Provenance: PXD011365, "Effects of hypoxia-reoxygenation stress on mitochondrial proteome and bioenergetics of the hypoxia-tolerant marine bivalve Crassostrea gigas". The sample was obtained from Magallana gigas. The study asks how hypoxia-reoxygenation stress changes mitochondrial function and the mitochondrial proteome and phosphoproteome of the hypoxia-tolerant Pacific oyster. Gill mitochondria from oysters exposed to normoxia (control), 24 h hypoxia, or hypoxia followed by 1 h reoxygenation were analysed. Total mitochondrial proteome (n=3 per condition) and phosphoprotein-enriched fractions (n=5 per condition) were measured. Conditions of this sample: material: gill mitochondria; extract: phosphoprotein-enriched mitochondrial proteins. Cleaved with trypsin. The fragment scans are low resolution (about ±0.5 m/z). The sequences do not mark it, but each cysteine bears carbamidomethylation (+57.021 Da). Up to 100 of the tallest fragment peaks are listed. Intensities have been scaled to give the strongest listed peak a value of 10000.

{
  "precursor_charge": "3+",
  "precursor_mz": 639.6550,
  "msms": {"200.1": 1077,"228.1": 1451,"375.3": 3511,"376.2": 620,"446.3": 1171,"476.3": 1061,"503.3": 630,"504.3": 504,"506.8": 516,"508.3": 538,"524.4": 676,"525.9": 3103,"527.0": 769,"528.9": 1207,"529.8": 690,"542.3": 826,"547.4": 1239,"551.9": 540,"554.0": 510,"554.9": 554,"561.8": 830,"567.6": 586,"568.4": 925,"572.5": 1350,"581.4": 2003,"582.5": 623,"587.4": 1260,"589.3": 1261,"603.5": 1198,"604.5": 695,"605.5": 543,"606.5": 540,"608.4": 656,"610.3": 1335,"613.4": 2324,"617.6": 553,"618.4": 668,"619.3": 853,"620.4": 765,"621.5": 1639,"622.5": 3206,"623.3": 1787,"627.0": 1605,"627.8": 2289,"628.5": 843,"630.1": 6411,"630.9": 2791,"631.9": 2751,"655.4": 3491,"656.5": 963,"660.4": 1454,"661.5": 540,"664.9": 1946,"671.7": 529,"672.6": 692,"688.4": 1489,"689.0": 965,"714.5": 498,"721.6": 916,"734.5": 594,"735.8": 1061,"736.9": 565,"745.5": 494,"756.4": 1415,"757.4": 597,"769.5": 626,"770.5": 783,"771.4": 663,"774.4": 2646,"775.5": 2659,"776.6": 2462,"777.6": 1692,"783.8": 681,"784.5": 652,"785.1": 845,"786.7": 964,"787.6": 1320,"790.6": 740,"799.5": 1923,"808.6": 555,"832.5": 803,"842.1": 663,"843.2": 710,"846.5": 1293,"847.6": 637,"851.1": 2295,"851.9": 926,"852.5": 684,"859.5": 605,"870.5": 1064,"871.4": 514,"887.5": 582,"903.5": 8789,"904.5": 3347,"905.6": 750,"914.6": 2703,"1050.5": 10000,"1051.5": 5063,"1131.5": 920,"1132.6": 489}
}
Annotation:
  476.3 y4
  589.3 y5
  660.4 y6
  774.4 y7
  887.5 y8
  581.4 y10 2+
  688.4 y12 2+
  859.5 y15 2+
  200.1 b2
  542.3 b5
  655.4 b6
  756.4 b7
  870.5 b8
  664.9 b12 2+
  721.6 b13 2+
  799.5 b14 2+
  852.5 b8-H2O
  572.5 b10 2+ or y10-H2O 2+
  914.6 b16 2+ or y16-H2O 2+
  656.5 b6 isotope
  661.5 y6 isotope
  871.4 b8 isotope
Sequence: AQTQLLTNCINALRDDA
Probability correct: 99%
Other contenders: none found
Modifications: only the fixed ones
Molecular formula: C78H133N25O29S
Mass error: +0.5 ppm
Explained intensity: 21%
Bond coverage: 11 of 16
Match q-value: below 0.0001
Protein: Sorting nexin (CGI_10006896, K1PEW1)
Taxon: Magallana gigas
Neutral mass: 1915.943 Da
Order not shown by the fragments: A1-Q2, T3-L5, D15-A17